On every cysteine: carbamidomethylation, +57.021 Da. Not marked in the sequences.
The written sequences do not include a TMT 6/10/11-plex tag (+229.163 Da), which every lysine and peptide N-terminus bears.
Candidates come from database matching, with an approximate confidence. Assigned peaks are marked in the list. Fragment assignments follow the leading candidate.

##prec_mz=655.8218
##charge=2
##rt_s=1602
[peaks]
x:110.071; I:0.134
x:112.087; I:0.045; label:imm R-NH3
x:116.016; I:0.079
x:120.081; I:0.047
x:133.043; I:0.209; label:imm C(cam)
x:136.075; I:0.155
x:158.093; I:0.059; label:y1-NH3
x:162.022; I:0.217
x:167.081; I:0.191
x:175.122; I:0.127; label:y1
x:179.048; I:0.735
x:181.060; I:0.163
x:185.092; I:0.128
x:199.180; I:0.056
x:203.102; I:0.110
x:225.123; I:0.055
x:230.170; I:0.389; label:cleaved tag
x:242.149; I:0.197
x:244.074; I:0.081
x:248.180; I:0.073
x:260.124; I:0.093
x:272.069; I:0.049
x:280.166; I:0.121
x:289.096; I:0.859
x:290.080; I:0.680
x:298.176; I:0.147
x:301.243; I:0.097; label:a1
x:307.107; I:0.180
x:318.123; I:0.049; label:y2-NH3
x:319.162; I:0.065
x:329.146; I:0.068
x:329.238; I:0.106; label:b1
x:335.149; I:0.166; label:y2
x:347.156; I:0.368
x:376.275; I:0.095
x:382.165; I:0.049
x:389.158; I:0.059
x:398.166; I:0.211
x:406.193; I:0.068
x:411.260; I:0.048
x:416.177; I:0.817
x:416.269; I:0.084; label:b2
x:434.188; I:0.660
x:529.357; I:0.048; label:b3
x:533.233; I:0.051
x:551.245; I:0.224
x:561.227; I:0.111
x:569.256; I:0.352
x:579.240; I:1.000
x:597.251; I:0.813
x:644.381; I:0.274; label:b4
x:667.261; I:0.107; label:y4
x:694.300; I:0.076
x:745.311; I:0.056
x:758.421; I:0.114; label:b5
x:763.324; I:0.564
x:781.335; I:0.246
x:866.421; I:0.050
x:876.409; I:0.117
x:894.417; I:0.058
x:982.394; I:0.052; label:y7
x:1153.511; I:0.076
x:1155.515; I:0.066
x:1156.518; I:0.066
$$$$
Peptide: VSIDNW(+31.99)CR (confidence 40%)
Precursor neutral mass: 1309.629 Da

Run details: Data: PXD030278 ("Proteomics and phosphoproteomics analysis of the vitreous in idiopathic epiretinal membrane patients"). Organism: Homo sapiens. Recorded for this sample: material: vitreous humor. Digestion was done with trypsin. Fragment spectra were generated by HCD and measured on Orbitrap Exploris 480.